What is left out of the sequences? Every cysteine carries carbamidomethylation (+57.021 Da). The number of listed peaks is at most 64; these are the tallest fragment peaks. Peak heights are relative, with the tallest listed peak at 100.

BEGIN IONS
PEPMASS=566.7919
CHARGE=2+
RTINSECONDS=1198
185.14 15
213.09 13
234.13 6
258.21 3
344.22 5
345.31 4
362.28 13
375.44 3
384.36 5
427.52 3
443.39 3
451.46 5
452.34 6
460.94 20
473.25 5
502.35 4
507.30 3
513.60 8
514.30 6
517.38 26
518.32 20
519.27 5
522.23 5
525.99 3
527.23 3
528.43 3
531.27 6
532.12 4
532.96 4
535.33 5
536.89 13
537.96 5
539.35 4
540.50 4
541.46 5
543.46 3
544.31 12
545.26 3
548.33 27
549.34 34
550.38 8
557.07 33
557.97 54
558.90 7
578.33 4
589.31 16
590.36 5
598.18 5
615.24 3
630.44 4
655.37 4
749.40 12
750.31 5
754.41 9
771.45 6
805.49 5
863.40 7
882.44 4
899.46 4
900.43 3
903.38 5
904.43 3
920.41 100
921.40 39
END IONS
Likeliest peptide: VIGNCAGVQSK (near certain)
Calculated mass: 1131.5706 Da | Precursor neutral mass: 1131.569 Da | Residues the ladder does not order: G7-V8, S10-K11
Assignments:
185.14 → a2
213.09 → b2
234.13 → y2
344.22 → y3-H2O
362.28 → y3
384.36 → b4
460.94 → y9++
517.38 → y10++
518.32 → y5
519.27 → y5 iso1
544.31 → b5
545.26 → b5 iso1
557.97 → precursor-H2O++
589.31 → y6
590.36 → y6 iso1
598.18 → b6-NH3
615.24 → b6
655.37 → b7-NH3
749.40 → y7
750.31 → y7 iso1
754.41 → b8-NH3
771.45 → b8
863.40 → y8
882.44 → b9-NH3
899.46 → b9
900.43 → b9 iso1
903.38 → y9-NH3
904.43 → y9-NH3 iso1
920.41 → y9
921.40 → y9 iso1

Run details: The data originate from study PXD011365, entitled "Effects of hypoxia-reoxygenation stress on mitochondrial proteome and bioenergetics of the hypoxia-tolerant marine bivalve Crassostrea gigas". The sample was prepared from Magallana gigas. The sample: material: gill mitochondria; extract: phosphoprotein-enriched mitochondrial proteins. Enzyme: trypsin. Fragmentation type: CID. Expect fragment mass errors of up to 0.5 m/z.